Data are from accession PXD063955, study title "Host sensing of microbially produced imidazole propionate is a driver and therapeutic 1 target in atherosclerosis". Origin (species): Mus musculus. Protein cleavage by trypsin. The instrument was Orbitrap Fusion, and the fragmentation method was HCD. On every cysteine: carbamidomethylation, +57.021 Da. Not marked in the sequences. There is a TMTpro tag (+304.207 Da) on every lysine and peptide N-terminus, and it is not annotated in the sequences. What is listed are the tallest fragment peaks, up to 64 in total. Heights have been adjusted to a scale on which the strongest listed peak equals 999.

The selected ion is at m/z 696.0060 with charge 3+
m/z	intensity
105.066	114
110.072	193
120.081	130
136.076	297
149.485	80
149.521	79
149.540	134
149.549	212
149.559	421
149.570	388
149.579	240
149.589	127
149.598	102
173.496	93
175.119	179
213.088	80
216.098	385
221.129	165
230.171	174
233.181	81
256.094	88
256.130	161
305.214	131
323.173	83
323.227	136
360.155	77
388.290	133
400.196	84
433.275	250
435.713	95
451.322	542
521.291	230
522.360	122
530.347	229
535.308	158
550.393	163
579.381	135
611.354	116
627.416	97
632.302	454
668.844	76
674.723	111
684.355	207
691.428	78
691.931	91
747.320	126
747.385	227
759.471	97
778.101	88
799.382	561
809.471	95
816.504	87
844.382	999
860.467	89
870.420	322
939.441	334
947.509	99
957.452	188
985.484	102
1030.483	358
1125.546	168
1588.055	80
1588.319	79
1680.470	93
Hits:
  TDYN[Deamidated]ASVSVPDSSGPER (90%)
Molecular formula: C81[13C]7H137N21[15N]2O35
Theoretical neutral mass: 2084.9823 Da
Intensity explained: 37%
Backbone bonds with an ion: 9 of 16
Protein: Heterogeneous nuclear ribonucleoprotein K (Hnrnpk, P61979)
Location: 70-86
Species: Mus musculus
Observed mass: 2084.996 Da
Annotation:
105.066	114	none
110.072	193	none
120.081	130	none
136.076	297	imm. Y
149.485	80	none
149.521	79	none
149.540	134	none
149.549	212	none
149.559	421	none
149.570	388	none
149.579	240	none
149.589	127	none
149.598	102	none
173.496	93	none
175.119	179	y(1)+
213.088	80	none
216.098	385	none
221.129	165	none
230.171	174	none
233.181	81	none
256.094	88	none
256.130	161	none
305.214	131	cleaved tag
323.173	83	none
323.227	136	none
360.155	77	none
388.290	133	none
400.196	84	none
433.275	250	none
435.713	95	none
451.322	542	none
521.291	230	b(2)+
522.360	122	none
530.347	229	none
535.308	158	none
550.393	163	none
579.381	135	none
611.354	116	none
627.416	97	none
632.302	454	y(6)+
668.844	76	none
674.723	111	none
684.355	207	b(3)+
691.428	78	none
691.931	91	none
747.320	126	none
747.385	227	none
759.471	97	none
778.101	88	none
799.382	561	b(4)+
809.471	95	none
816.504	87	none
844.382	999	y(8)+
860.467	89	none
870.420	322	b(5)+
939.441	334	b(6)-H2O+
947.509	99	none
957.452	188	b(6)+
985.484	102	none
1030.483	358	y(10)+
1125.546	168	b(8)-H2O+
1588.055	80	none
1588.319	79	none
1680.470	93	none